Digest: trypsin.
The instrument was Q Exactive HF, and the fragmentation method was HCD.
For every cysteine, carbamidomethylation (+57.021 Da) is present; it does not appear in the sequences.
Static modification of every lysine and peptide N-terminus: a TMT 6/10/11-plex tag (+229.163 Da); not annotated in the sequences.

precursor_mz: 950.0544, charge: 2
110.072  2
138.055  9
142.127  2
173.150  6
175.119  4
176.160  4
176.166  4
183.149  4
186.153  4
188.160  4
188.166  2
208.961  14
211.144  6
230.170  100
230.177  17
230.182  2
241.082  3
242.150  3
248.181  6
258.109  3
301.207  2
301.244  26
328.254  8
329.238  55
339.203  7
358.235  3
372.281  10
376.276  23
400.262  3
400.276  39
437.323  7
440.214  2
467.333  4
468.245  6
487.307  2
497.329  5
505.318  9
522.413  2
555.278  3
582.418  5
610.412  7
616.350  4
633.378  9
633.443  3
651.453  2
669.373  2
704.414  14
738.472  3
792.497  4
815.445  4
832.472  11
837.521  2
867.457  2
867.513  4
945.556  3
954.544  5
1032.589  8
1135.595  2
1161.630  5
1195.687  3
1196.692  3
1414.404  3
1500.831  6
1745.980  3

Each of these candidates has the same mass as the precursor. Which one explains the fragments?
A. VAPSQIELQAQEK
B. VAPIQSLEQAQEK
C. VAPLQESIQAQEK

C, that is, VAPLQESIQAQEK. Per candidate, the matched b and y ions number 11 for A, 12 for B and 16 for C.

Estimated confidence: 0.99
Peak assignments: 183.149 int PL-28 | 211.144 int PL | 230.170 whole tag | 242.150 int LQ | 258.109 int QE | 301.244 a1 | 329.238 b1 | 339.203 int PLQ | 372.281 a2 | 376.276 y1 | 400.276 b2 | 468.245 int PLQE | 487.307 y2-18 | 497.329 b3 | 505.318 y2 | 555.278 int PLQES | 582.418 a4 | 610.412 b4 | 616.350 y3-17 | 633.378 y3 | 704.414 y4 | 738.472 b5 | 815.445 y5-17 | 832.472 y5 | 867.513 b6 | 945.556 y6 | 954.544 b7 | 1032.589 y7 | 1161.630 y8 | 1195.687 b9 | 1196.692 b9 13C